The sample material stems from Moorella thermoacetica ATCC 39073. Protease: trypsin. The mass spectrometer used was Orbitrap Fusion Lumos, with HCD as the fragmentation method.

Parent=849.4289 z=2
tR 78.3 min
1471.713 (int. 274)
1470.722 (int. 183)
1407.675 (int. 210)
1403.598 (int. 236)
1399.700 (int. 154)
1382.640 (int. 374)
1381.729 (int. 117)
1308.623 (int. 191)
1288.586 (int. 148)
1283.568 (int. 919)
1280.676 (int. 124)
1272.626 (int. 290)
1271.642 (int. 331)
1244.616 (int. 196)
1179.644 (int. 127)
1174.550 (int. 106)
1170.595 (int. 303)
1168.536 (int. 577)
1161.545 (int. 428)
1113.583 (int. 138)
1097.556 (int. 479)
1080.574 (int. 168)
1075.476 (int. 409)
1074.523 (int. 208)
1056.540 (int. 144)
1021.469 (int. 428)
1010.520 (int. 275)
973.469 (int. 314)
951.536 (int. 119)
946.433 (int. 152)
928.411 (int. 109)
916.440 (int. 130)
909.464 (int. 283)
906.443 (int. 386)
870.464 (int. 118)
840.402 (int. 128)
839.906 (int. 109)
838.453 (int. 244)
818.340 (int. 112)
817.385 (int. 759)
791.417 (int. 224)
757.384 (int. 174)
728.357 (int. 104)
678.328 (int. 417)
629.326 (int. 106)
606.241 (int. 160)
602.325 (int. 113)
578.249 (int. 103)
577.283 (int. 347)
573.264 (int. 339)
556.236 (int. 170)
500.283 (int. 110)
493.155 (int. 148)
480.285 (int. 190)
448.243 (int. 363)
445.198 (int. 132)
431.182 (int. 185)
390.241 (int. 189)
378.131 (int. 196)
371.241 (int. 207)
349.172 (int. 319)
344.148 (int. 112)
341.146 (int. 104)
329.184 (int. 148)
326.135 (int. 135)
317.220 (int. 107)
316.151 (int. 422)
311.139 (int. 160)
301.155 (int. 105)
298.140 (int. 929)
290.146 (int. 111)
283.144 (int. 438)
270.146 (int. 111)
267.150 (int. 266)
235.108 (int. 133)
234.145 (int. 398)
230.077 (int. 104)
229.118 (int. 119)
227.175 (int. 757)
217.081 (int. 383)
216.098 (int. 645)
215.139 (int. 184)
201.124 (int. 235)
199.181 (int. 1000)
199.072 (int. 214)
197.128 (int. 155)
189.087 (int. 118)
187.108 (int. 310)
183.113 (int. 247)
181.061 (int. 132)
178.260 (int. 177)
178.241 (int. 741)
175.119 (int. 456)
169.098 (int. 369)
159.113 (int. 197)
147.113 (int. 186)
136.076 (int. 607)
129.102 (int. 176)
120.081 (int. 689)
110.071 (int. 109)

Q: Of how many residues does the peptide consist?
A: It contains 15 residues.

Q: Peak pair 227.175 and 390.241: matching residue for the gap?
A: Gap 163.066: tyrosine (Y), residue mass 163.063.

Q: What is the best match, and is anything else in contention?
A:
1) LIYFSTGSTTM[+15.9949]YGLK | near certain

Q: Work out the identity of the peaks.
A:
199.181 a2+
227.175 b2+
120.081 immonium F
136.076 immonium Y
1097.556 y11-CH4SO+
1161.545 y11+
973.469 y9+
1010.520 y10-CH4SO+
1407.675 y13-CH4SO+
1074.523 y10+
1244.616 y12-CH4SO+
1308.623 y12+
480.285 y4+
390.241 b3+
147.113 y1+
129.102 y1-H2O+
916.440 y8+
317.220 y3+
728.357 y6+
Looks chimeric with: VSEVDFDDLTEVDSK, charge 2, m/z 849.39; its peaks: b2+ 187.108, y2+ 234.145, b3+ 316.151, y3+ 349.172, y4+ 448.243, y5+ 577.283, y6+ 678.328, y7+ 791.417, y8+ 906.443, y9+ 1021.469, y10+ 1168.536, y11+ 1283.568, y12+ 1382.640